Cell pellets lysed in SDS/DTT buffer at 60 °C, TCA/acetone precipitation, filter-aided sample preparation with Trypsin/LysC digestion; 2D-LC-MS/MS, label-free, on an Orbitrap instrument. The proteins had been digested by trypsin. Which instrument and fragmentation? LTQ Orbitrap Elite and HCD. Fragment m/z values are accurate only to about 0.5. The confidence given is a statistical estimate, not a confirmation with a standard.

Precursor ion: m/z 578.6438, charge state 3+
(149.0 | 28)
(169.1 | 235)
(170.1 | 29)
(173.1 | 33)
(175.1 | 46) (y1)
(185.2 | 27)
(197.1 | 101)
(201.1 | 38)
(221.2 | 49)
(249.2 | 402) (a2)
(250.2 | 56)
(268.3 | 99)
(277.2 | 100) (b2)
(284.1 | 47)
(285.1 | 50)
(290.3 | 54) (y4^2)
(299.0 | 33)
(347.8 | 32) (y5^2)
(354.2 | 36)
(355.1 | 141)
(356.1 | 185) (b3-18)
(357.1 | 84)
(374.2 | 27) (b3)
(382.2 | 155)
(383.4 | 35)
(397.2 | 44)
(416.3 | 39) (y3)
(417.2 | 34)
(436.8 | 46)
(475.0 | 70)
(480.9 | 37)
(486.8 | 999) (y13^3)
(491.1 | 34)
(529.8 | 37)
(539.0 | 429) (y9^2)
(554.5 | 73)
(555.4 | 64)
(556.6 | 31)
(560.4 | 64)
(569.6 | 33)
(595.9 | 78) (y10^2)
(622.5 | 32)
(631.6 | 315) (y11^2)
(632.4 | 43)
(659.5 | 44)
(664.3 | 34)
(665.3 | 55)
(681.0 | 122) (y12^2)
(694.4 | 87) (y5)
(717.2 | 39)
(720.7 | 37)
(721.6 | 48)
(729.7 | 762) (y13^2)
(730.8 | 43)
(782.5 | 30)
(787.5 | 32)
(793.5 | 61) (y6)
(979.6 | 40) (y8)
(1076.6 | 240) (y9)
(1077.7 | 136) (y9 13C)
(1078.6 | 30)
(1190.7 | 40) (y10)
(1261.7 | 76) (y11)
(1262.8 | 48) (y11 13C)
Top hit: YLPVANPGEVDYIKR (prob. 0.99)
PTMs: none
Mass error: -3.0 ppm
Explained intensity: 65%
Backbone bonds with an ion: 11 of 14
Source protein: Signal peptidase I (Ccel_0715, B8I7T7)
Position in protein: 123-137
Species: Ruminiclostridium cellulolyticum
Measured neutral mass: 1732.910 Da
Order not fixed by the main ion series: Y1-L2, G8-E9, I13-K14